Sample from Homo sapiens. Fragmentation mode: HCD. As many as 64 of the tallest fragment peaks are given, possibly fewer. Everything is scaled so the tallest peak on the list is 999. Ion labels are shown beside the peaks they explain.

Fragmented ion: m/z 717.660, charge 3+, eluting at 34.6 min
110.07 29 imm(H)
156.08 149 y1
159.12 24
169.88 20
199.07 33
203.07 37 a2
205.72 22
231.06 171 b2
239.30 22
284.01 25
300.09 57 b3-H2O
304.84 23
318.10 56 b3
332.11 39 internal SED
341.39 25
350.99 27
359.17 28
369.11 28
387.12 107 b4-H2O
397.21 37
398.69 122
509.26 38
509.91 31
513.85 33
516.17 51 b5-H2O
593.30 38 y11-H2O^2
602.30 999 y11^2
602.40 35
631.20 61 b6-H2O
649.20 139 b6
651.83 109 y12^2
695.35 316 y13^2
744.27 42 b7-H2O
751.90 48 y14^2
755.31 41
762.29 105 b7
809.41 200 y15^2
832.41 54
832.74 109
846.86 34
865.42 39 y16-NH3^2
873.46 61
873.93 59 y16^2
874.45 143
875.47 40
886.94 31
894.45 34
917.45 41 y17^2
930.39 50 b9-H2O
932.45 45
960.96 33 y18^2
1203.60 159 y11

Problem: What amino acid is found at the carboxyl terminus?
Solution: H, that is, histidine.

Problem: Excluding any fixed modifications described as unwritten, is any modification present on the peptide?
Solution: No modification to report.

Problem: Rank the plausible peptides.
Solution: DDSSEDISVPSSPHTEAIQH - very high, 99%

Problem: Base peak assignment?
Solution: m/z 602.30: y11^2, the last 11 residues (PSSPHTEAIQH), charge 2+.

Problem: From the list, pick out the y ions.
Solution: y1, y11, y12, y13, y14, y15, y16, y17 and y18.